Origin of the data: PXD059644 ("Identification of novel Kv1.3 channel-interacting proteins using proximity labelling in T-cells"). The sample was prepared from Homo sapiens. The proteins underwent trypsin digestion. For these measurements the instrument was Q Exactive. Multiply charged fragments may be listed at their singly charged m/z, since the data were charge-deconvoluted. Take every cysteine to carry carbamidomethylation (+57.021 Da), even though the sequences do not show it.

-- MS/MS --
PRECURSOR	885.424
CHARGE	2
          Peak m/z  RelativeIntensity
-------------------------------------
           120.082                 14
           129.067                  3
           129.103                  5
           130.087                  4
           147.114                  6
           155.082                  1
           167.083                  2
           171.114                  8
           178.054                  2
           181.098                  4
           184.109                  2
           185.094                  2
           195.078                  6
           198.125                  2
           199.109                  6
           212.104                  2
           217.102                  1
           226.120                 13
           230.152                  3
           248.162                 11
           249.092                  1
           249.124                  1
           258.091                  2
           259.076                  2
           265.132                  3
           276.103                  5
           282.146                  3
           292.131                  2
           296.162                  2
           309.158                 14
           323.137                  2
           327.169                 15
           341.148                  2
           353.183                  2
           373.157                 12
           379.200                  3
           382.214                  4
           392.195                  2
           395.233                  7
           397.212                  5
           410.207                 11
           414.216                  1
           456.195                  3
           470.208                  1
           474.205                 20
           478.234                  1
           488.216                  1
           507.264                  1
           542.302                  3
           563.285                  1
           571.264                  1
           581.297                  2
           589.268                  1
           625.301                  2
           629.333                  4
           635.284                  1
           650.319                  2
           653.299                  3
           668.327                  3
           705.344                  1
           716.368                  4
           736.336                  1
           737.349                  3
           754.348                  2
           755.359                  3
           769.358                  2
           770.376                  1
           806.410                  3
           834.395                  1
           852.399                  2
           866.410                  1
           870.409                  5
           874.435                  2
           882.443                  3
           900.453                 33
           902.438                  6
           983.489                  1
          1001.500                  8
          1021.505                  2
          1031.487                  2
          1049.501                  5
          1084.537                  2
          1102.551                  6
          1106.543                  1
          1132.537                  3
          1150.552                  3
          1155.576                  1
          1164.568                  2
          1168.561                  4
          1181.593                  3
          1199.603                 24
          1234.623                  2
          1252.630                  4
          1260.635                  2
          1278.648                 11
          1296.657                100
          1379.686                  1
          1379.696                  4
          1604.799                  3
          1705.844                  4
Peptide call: TPQM(ox)PPTTPSSSFFTK
Est. probability: 99%
Runners-up: none in contention
Modified residues: oxidation on M4 | Formula: C79H120N18O26S | Calculated mass: 1768.8342 Da | Bonds covered: 13 of 15 | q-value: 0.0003 | From protein: Gamma-interferon-inducible protein 16 (IFI16, Q16666) | Measured neutral mass: 1768.833 Da
Fragment assignments:
147.114	y1
248.162	y2
395.233	y3
542.302	y4
629.333	y5
716.368	y6
900.453	y8
1001.500	y9
1102.551	y10
1199.603	y11
1296.657	y12
199.109	b2
327.169	b3
474.205	b4
571.264	b5
769.358	b7
870.409	b8
129.103	y1-H2O
130.087	y1-NH3
230.152	y2-H2O
882.443	y8-H2O
983.489	y9-H2O
1084.537	y10-H2O
1181.593	y11-H2O
1278.648	y12-H2O
1379.696	y13-CH4SO
1604.799	y15-CH4SO
181.098	b2-H2O
309.158	b3-H2O
410.207	b4-CH4SO
456.195	b4-H2O
806.410	b8-CH4SO
852.399	b8-H2O
1164.568	b12-CH4SO
171.114	a2
167.083	internal-PS-H2O
185.094	internal-PS
198.125	internal-PQ-CO
226.120	internal-PQ
249.124	internal-FT
276.103	internal-QM(ox)
296.162	internal-PPT
373.157	internal-PQM(ox)
397.212	internal-PPTT
470.208	internal-PQM(ox)P
581.297	internal-PPTTPS
653.299	internal-PSSSFF
120.082	imm F